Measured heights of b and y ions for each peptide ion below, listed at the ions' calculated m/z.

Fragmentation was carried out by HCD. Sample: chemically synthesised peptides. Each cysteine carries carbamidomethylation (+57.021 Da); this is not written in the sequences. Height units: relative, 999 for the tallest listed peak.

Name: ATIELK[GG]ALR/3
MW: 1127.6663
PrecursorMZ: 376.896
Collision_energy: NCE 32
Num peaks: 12
173.092 250 b2
175.119 360 y1
286.176 10 b3
288.203 270 y2
301.193 40 y4^2
357.735 120 y5^2
359.240 999 y3
415.219 40 b4
478.798 10 y7^2
601.378 370 y4
714.462 430 y5
843.505 500 y6

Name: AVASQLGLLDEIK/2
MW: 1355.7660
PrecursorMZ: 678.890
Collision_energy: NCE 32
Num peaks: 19
147.113 130 y1
171.113 649 b2
242.150 260 b3
260.197 140 y2
329.182 110 b4
389.239 90 y3
457.241 70 b5
504.266 220 y4
558.319 20 y10^2
570.325 70 b6
617.350 240 y5
627.346 20 b7
730.435 110 y6
787.456 999 y7
900.540 559 y8
1028.599 140 y9
1097.584 20 b11
1115.631 410 y10
1186.668 519 y11

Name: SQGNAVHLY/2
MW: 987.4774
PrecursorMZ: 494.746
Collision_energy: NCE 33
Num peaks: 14
182.081 370 y1
216.098 829 b2
273.119 100 b3
295.165 300 y2
347.667 40 b7^2
404.209 10 b8^2
432.224 999 y3
458.199 30 b5
531.293 170 y4
557.268 20 b6
602.330 150 y5
694.327 40 b7
716.373 100 y6
773.394 749 y7

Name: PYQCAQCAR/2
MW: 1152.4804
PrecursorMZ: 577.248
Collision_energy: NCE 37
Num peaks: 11
175.119 220 y1
246.156 60 y2
261.123 370 b2
389.182 160 b3
406.187 220 y3
534.245 220 y4
549.213 30 b4
605.282 410 y5
765.313 959 y6
893.372 999 y7
1056.435 679 y8

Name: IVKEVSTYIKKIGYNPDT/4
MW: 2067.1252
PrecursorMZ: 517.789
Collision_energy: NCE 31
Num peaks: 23
120.066 999 y1
213.160 380 b2
235.092 50 y2
285.186 10 b5^2
328.703 30 b6^2
332.145 100 y3
341.255 30 b3
379.226 30 b7^2
460.758 80 b8^2
470.297 110 b4
517.300 50 b9^2
569.366 70 b5
612.021 30 b16^3
619.332 20 y16^3
645.395 50 b11^2
650.363 440 b17^3
652.354 10 y17^3
656.398 80 b6
701.937 10 b12^2
757.445 120 b7
811.979 70 b14^2
920.509 90 b8
1033.593 20 b9

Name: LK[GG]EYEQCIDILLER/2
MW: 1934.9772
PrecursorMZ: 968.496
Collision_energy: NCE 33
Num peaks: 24
175.119 240 y1
304.162 170 y2
356.229 210 b2
417.246 270 y3
485.272 340 b3
530.330 350 y4
643.414 599 y5
647.293 20 b9^2
648.335 100 b4
758.441 380 y6
777.378 100 b5
871.525 240 y7
905.436 50 b6
911.954 130 y13^2
1031.555 599 y8
1065.467 50 b7
1159.614 599 y9
1178.551 20 b8
1288.657 569 y10
1293.578 40 b9
1406.662 30 b10
1451.720 799 y11
1519.746 20 b11
1580.762 999 y12